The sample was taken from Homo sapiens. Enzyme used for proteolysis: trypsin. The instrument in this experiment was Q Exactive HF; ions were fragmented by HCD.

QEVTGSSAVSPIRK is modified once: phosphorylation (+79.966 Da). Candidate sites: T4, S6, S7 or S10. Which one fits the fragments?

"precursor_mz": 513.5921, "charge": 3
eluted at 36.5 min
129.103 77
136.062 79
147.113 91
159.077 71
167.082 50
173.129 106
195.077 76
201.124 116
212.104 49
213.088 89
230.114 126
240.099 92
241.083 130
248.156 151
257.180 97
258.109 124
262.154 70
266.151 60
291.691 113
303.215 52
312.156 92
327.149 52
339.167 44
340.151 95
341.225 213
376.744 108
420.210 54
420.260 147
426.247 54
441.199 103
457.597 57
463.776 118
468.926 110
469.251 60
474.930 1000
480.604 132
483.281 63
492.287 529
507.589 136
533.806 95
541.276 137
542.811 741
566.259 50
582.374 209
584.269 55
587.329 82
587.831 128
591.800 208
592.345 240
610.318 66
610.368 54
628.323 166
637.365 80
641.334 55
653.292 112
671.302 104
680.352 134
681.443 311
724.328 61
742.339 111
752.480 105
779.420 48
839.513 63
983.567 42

S10 bears the modification, and the peptide is QEVTGSSAVS(ph)PIRK. The ion evidence from y(5) at 680.352 and y(6) at 779.420 matches a modified S10 and not a modification on S7. Fits S10, not S6: y(8)(2+) at 469.251, y(5) at 680.352 and y(6) at 779.420. On the basis of y(8)(2+) at 469.251, y(10)(2+) at 541.276 and y(5) at 680.352, the site that fits is S10, not T4.

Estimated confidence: 0.99
Peak assignments:
* 147.113 = y(1)
* 303.215 = y(2)
* 257.180 = y(4)(2+)
* 680.352 = y(5)
* 779.420 = y(6)
* 469.251 = y(8)(2+)
* 541.276 = y(10)(2+)
* 591.800 = y(11)(2+)
* 641.334 = y(12)(2+)
* 258.109 = b(2)
* 129.103 = y(1)-H2O
* 582.374 = y(5)-H3PO4
* 291.691 = y(5)-H3PO4(2+)
* 681.443 = y(6)-H3PO4
* 341.225 = y(6)-H3PO4(2+)
* 752.480 = y(7)-H3PO4
* 376.744 = y(7)-H3PO4(2+)
* 839.513 = y(8)-H3PO4
* 420.260 = y(8)-H3PO4(2+)
* 463.776 = y(9)-H3PO4(2+)
* 983.567 = y(10)-H3PO4
* 492.287 = y(10)-H3PO4(2+)
* 542.811 = y(11)-H3PO4(2+)
* 592.345 = y(12)-H3PO4(2+)
* 240.099 = b(2)-H2O
* 241.083 = b(2)-NH3
* 339.167 = b(3)-H2O
* 340.151 = b(3)-NH3
* 441.199 = b(4)-NH3
* 584.269 = b(6)-H2O
* 671.302 = b(7)-H2O
* 742.339 = b(8)-H2O
* 230.114 = a(2)
* 507.589 = parent-H2O(3+)
* 159.077 = internal TG
* 173.129 = internal VT-CO
* 201.124 = internal VT